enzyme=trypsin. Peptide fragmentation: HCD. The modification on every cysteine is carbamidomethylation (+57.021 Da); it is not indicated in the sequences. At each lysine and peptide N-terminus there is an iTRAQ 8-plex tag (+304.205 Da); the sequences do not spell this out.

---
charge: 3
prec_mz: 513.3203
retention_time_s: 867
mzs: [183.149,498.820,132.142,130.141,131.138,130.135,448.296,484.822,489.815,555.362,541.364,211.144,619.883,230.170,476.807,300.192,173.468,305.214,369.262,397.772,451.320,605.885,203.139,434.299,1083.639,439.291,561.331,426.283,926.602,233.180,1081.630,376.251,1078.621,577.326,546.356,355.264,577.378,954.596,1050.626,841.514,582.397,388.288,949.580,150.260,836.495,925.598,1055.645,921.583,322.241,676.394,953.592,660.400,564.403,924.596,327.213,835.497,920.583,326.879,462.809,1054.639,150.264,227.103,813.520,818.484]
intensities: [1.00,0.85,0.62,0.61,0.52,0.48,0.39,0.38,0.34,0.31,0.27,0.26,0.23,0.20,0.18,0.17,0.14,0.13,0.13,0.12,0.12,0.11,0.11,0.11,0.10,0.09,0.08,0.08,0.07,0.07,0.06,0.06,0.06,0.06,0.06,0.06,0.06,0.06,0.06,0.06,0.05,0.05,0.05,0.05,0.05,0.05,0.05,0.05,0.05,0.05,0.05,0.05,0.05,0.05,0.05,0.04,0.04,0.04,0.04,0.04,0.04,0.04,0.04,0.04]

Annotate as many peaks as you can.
[(203.139, "y2"), (300.192, "y3"), (305.214, "cleaved tag"), (369.262, "b1^2"), (397.772, "b2^2"), (439.291, "b3-H2O^2"), (448.296, "b3^2"), (489.815, "b4-H2O^2"), (498.820, "b4^2"), (546.356, "b5-H2O^2"), (555.362, "b5^2"), (619.883, "b6^2")]

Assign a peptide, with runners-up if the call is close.
1. KGTTLEPIA, probability 99%

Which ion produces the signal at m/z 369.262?
m/z 369.262 corresponds to b1^2, i.e. the first residue (K), charge 2+.

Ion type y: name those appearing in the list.
y2 and y3.

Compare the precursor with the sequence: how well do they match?
The error is +3.5 ppm, given a calculated m/z of 513.3185.

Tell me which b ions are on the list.
b1, b2, b3, b4, b5 and b6.